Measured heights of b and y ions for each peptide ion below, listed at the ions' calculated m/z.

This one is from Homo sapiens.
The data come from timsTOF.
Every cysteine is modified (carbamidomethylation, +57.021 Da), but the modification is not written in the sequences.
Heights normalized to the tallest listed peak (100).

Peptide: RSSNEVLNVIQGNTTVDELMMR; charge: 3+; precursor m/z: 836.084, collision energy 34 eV
437.200 ... 40 (y3)
500.265 ... 68 (b9 2+)
550.284 ... 100 (y4)
673.326 ... 76 (b6)
756.892 ... 50 (b14 2+)
786.410 ... 63 (b7)
794.354 ... 37 (y6)
893.422 ... 43 (y7)
900.453 ... 32 (b8)
994.470 ... 31 (y8)
999.522 ... 38 (b9)
1088.541 ... 7 (y19 2+)
1095.517 ... 48 (y9)
1112.606 ... 48 (b10)
1209.560 ... 40 (y10)
1266.582 ... 49 (y11)

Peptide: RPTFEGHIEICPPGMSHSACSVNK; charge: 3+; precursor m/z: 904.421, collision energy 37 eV
261.156 ... 77 (y2)
469.746 ... 95 (b8 2+)
534.267 ... 91 (b9 2+)
560.747 ... 50 (y10 2+)
590.809 ... 74 (b10 2+)
631.320 ... 52 (b5)
670.824 ... 100 (b11 2+)
686.311 ... 85 (y13 2+)
796.388 ... 41 (b14 2+)
887.389 ... 43 (y16 2+)
905.424 ... 86 (b16 2+)
938.484 ... 40 (b8)
1067.527 ... 48 (b9)
1180.611 ... 47 (b10)
1226.054 ... 95 (b22 2+)
1274.562 ... 57 (y12)
1283.075 ... 43 (b23 2+)

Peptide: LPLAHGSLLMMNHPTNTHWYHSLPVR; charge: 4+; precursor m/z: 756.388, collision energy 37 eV
324.228 ... 51 (b3)
354.711 ... 56 (y6 2+)
371.240 ... 61 (y3)
395.265 ... 49 (b4)
436.243 ... 43 (y7 2+)
484.324 ... 74 (y4)
529.283 ... 46 (y8 2+)
532.324 ... 29 (b5)
571.356 ... 58 (y5)
589.346 ... 47 (b6)
648.336 ... 49 (y10 2+)
676.378 ... 40 (b7)
708.368 ... 33 (b13 2+)
708.415 ... 45 (y6)
755.881 ... 35 (y12 2+)
756.894 ... 81 (b14 2+)
789.462 ... 39 (b8)
804.408 ... 72 (y13 2+)
871.478 ... 33 (y7)
872.937 ... 26 (y14 2+)
902.546 ... 28 (b9)
914.964 ... 100 (b17 2+)
983.493 ... 38 (b18 2+)
995.479 ... 25 (y16 2+)
1033.586 ... 42 (b10)
1057.558 ... 12 (y8)
1164.627 ... 29 (b11)

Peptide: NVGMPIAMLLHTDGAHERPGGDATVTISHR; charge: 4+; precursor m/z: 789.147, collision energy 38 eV
214.119 ... 21 (b2)
271.140 ... 100 (b3)
312.178 ... 33 (y2)
399.210 ... 18 (y3)
402.181 ... 50 (b4)
512.294 ... 21 (y4)
605.812 ... 81 (y12 2+)
613.342 ... 20 (y5)
683.863 ... 28 (y13 2+)
712.410 ... 32 (y6)
748.384 ... 32 (y14 2+)
813.458 ... 10 (y7)
816.914 ... 33 (y15 2+)
852.432 ... 29 (y16 2+)
880.943 ... 42 (y17 2+)
884.495 ... 27 (y8)
927.479 ... 9 (b9)
938.456 ... 22 (y18 2+)
988.980 ... 38 (y19 2+)
999.522 ... 18 (y9)
1057.510 ... 53 (y20 2+)
1114.052 ... 74 (y21 2+)
1170.594 ... 18 (y22 2+)
1171.062 ... 29 (b23 2+)
1210.617 ... 19 (y12)
1236.114 ... 28 (y23 2+)
1271.633 ... 27 (y24 2+)
1328.175 ... 20 (y25 2+)
1378.186 ... 9 (b27 2+)

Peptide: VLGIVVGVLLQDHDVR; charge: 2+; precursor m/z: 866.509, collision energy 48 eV
270.181 ... 55 (b3)
274.187 ... 41 (y2)
383.265 ... 44 (b4)
482.334 ... 43 (b5)
526.273 ... 38 (y4)
581.402 ... 44 (b6)
641.300 ... 100 (y5)
737.492 ... 41 (b8)
769.359 ... 81 (y6)
850.576 ... 15 (b9)
882.443 ... 62 (y7)
995.527 ... 53 (y8)
1094.595 ... 65 (y9)
1151.617 ... 62 (y10)
1250.685 ... 39 (y11)
1349.754 ... 41 (y12)

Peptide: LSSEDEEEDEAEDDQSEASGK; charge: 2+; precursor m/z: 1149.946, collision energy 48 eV
291.166 ... 51 (y3)
362.203 ... 72 (y4)
417.198 ... 67 (b4)
578.278 ... 100 (y6)
706.337 ... 73 (y7)
790.310 ... 61 (b7)
821.364 ... 65 (y8)
919.353 ... 55 (b8)
936.391 ... 46 (y9)
1065.433 ... 43 (y10)
1136.470 ... 25 (y11)
1380.540 ... 23 (y13)
1509.582 ... 59 (y14)

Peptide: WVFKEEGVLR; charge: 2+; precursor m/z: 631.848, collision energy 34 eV
286.155 ... 44 (b2)
387.271 ... 4 (y3)
433.223 ... 16 (b3)
444.293 ... 27 (y4)
561.318 ... 7 (b4)
573.336 ... 27 (y5)
690.361 ... 17 (b5)
702.378 ... 100 (y6)
819.404 ... 5 (b6)
830.473 ... 41 (y7)
876.425 ... 12 (b7)
975.493 ... 7 (b8)
977.541 ... 84 (y8)
1076.610 ... 6 (y9)
1088.578 ... 7 (b9)

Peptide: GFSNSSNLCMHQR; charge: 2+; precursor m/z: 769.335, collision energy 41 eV
303.178 ... 58 (y2)
440.236 ... 45 (y3)
571.277 ... 30 (y4)
694.279 ... 58 (b7)
731.308 ... 92 (y5)
844.392 ... 39 (y6)
958.435 ... 25 (y7)
1045.467 ... 100 (y8)
1132.499 ... 32 (y9)
1333.574 ... 11 (y11)

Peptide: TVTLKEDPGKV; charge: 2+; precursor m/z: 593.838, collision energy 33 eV
302.171 ... 63 (b3)
303.203 ... 46 (y3)
400.255 ... 68 (y4)
415.255 ... 24 (b4)
515.282 ... 45 (y5)
543.350 ... 36 (b5)
644.325 ... 19 (y6)
672.393 ... 37 (b6)
772.420 ... 40 (y7)
787.420 ... 85 (b7)
885.504 ... 58 (y8)
941.494 ... 29 (b9)
986.552 ... 100 (y9)
1069.589 ... 45 (b10)

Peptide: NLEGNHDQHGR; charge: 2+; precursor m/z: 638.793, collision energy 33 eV
497.258 ... 81 (y4)
612.285 ... 41 (y5)
749.344 ... 39 (y6)
780.327 ... 85 (b7)
863.387 ... 57 (y7)
920.408 ... 62 (y8)
1049.451 ... 100 (y9)

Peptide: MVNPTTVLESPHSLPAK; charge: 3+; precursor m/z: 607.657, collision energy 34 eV
231.116 ... 16 (b2)
315.203 ... 88 (y3)
326.692 ... 8 (y6 2+)
345.159 ... 49 (b3)
428.287 ... 51 (y4)
483.256 ... 83 (y9 2+)
515.319 ... 43 (y5)
539.798 ... 72 (y10 2+)
589.332 ... 78 (y11 2+)
652.378 ... 11 (y6)
690.380 ... 97 (y13 2+)
738.906 ... 60 (y14 2+)
749.430 ... 100 (y7)
795.928 ... 27 (y15 2+)
836.462 ... 57 (y8)
965.505 ... 31 (y9)
1078.589 ... 22 (y10)
1177.658 ... 50 (y11)
1278.705 ... 33 (y12)